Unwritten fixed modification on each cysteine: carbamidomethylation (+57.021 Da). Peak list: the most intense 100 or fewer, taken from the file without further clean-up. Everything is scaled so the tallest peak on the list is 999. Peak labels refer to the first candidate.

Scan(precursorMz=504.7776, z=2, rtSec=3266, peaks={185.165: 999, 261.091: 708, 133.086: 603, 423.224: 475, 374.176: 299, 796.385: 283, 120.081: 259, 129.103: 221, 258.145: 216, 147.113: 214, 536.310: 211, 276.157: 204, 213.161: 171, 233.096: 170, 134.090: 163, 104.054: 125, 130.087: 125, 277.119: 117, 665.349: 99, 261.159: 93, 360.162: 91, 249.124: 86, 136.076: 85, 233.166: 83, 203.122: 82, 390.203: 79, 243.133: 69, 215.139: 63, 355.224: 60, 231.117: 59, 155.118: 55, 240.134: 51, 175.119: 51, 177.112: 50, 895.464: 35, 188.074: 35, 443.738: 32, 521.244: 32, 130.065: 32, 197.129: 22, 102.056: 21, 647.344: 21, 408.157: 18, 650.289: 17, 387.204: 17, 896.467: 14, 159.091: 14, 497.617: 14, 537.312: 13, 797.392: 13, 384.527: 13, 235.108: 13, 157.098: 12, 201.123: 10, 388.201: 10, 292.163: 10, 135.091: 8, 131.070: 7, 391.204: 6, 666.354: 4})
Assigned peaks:
m/z 147.113: y1
m/z 276.157: y2
m/z 423.224: y3
m/z 536.310: y4
m/z 665.349: y5
m/z 796.385: y6
m/z 895.464: y7
m/z 213.161: b2
m/z 129.103: y1-H2O
m/z 130.087: y1-NH3
m/z 258.145: y2-H2O
m/z 647.344: y5-H2O
m/z 185.165: a2
m/z 203.122: internal-VM-CO
m/z 215.139: internal-EI-CO
m/z 231.117: internal-VM
m/z 233.096: internal-ME-CO
m/z 233.166: internal-IF-CO
m/z 243.133: internal-EI
m/z 249.124: internal-FE-CO
m/z 261.091: internal-ME
m/z 261.159: internal-IF
m/z 277.119: internal-FE
m/z 360.162: internal-VME
m/z 374.176: internal-MEI
m/z 390.203: internal-EIF
m/z 521.244: internal-MEIF
m/z 102.056: immonium E
m/z 104.054: immonium M
m/z 120.081: immonium F
m/z 391.204: internal-EIF 13C
m/z 537.312: y4 13C
m/z 666.354: y5 13C
m/z 797.392: y6 13C
m/z 896.467: y7 13C
Top candidate: LVMEIFEK (confidence 0.99)
Mods: none; Formula: C47H77N9O13S; Monoisotopic mass: 1007.5362 Da; Error: +4.4 ppm; Bond coverage: 7 of 7; Precursor neutral mass: 1007.541 Da

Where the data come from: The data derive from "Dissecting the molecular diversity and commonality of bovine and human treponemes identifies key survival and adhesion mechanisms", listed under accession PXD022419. Recorded for this sample: material: cell pellet. The proteins had been digested by trypsin. MS/MS acquired on Q Exactive.